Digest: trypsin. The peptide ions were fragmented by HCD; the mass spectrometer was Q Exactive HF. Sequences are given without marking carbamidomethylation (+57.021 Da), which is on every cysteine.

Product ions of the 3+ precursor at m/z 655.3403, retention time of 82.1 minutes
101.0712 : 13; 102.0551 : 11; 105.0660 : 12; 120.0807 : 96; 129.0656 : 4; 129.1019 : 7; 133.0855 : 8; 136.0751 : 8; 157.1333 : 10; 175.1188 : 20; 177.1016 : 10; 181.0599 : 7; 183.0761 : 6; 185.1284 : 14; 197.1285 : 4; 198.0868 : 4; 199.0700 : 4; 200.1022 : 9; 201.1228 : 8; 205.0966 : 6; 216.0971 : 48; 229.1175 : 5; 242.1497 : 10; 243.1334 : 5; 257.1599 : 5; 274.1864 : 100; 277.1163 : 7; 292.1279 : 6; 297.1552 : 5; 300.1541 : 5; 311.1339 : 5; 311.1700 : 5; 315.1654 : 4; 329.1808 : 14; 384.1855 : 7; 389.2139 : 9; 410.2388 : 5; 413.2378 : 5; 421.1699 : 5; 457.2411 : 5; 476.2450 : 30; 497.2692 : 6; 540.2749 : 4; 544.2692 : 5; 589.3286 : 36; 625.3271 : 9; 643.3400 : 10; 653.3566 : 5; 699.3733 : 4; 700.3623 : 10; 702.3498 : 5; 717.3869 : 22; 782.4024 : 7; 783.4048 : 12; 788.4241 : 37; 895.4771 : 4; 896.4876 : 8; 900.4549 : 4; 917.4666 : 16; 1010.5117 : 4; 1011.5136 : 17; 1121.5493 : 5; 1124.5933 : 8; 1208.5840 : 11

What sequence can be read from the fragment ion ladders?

Precursor m/z 655.3403, charge 3+, neutral mass 1962.999 Da.

Reading from the C-terminal end, the y series starts at water plus a proton (19.018):
y1 175.1188: +156.1010 = R
y2 274.1864: +99.0676 = V
y3 389.2139: +115.0275 = D
y4 476.2450: +87.0311 = S
y5 589.3286: +113.0836 = L/I
y6 717.3869: +128.0583 = Q
y7 788.4241: +71.0372 = A
y8 917.4666: +129.0425 = E
y10 1121.5493: +204.0827 = a gap that could be F + G
y11 1208.5840: +87.0347 = S
Step from the final y ion to the whole peptide (MH+): 755.42 = a gap (residues unknown)

b ladder, read from the N-terminal end, beginning with a proton (1.007):
b2 216.0971: +215.0898 = a gap that could be N + T, or Q + S
b3 329.1808: +113.0837 = L/I
b4 457.2411: +128.0603 = Q
b5 544.2692: +87.0281 = S
b6 643.3400: +99.0708 = V

The complement of y 1208.5840 lies 113.09 from b 643.3400: L/I

Result: <215.0898>LQSVLS<204.0827>EAQLSDVR, incomplete where a mass is shown. Each L may be isoleucine.

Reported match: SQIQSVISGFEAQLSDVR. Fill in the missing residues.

215.0898 Da is SQ, whose residues add up to 215.091.
204.0827 Da is GF, whose residues add up to 204.090.
The whole peptide comes to 1963.001 Da, against 1962.999 measured.

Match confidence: 99%
Fragment matches: 101.07 immonium Q | 102.06 immonium E | 120.08 immonium F | 175.12 y(1)+ | 177.10 internal GF-CO | 198.09 b(2)-H2O+ | 199.07 b(2)-NH3+ | 200.10 internal AQ | 201.12 internal IS | 205.10 internal GF | 216.10 b(2)+ | 242.15 internal QI | 257.16 y(2)-NH3+ | 274.19 y(2)+ | 277.12 internal FE | 292.13 internal SGF | 297.16 internal QSV-H2O | 311.17 b(3)-H2O+ | 315.17 internal QSV | 329.18 b(3)+ | 389.21 y(3)+ | 421.17 internal SGFE | 457.24 b(4)+ | 476.25 y(4)+ | 544.27 b(5)+ | 589.33 y(5)+ | 625.33 b(6)-H2O+ | 643.34 b(6)+ | 699.37 y(6)-H2O+ | 700.36 y(6)-NH3+ | 717.39 y(6)+ | 788.42 y(7)+ | 917.47 y(8)+ | 1121.55 y(10)+ | 1208.58 y(11)+